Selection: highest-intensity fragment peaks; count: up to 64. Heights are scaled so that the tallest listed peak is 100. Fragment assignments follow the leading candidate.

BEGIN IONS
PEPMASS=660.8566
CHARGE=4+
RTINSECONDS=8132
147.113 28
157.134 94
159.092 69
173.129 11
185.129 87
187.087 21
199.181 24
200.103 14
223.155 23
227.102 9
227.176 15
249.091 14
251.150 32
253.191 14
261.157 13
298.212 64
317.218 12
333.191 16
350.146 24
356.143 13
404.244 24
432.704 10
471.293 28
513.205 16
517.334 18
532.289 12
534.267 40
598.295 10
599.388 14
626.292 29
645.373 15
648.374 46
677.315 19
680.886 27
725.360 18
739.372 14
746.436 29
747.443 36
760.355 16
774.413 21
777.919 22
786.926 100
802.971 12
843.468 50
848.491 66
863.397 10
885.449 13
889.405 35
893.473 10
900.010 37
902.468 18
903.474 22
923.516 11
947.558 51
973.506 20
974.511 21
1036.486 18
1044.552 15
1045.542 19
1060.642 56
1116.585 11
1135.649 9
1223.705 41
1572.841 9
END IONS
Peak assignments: 147.113 = y1 +K, 261.157 = y2 +N, 471.293 = y4 +PL, 599.388 = y5 +K, 746.436 = y13(2+), 802.971 = y14(2+) +I, 251.150 = b2 +HI, 534.267 = b5 +PDA, 889.405 = b8 +PEE, 223.155 = a2
Peptide matches:
- HIPDAPEEFISELAEHLIKPLNK: highly likely
Mods: none
Formula: C121H190N30O36
Mass error: +0.5 ppm
Matched intensity: 15%
Bond coverage: 9 of 22
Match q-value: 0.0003
Stretches of unproven order: H1-I2, P3-A5, P6-E8, S11-I18, P20-L21
Likely also present: TM(ox)LDSLWAAAQELQAWK (3+), giving 249.091 = b2, 333.191 = y2, 532.289 = y4, 645.373 = y5, 677.315 = b6, 774.413 = y6, 863.397 = b7, 902.468 = y7, 973.506 = y8, 1044.552 = y9

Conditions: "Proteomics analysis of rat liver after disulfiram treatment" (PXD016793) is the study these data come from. The sample is from Rattus norvegicus. Experimental condition: strain: Sprague-Dawley; material: liver; treatment: disulfiram; dose: 100 mg/kg body weight; medium: standard diet; time: 12 weeks. The peptides come from proteins digested with trypsin. MS instrument: Q Exactive | fragmentation: HCD.